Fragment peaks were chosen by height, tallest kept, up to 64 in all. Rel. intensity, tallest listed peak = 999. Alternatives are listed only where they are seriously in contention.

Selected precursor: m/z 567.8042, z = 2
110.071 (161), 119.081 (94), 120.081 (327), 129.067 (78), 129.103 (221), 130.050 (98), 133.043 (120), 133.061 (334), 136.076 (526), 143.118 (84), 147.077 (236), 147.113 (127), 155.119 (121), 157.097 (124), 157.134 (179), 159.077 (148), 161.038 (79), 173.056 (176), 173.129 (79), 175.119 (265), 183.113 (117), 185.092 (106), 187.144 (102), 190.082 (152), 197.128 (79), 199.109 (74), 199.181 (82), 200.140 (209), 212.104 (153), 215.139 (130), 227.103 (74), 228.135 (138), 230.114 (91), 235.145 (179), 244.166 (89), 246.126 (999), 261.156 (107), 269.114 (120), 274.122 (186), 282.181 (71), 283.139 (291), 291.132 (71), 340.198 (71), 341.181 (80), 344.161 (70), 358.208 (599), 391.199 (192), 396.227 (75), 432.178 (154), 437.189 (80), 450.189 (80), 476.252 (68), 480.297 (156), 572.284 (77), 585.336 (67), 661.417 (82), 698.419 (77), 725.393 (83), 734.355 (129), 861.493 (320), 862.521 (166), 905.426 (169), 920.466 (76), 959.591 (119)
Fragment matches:
y1 +K	147.113
y2 +N	261.156
y3 +P	358.208
y5 +NI	585.336
y6 +L	698.419
y7 +Y	861.493
b2 +C(+57.02)I	274.122
b3 +Y	437.189
y1-H2O	129.103
y3-H2O	340.198
y3-NH3	341.181
a1	133.043
a2	246.126
int(YLN)	391.199
Y immonium	136.076
Interpretation: C(+57.02)IYLNIPNK [99%]
Molecular formula: C51H83N13O14S
Protein: N(G),N(G)-dimethylarginine dimethylaminohydrolase 1 (DDAH1, O94760)
Taxon: Homo sapiens
Precursor neutral mass: 1133.594 Da

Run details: Organism of origin: Homo sapiens. The enzyme used for digestion was trypsin. Mass spectrometer: Orbitrap Exploris 480. Fragmentation method: HCD.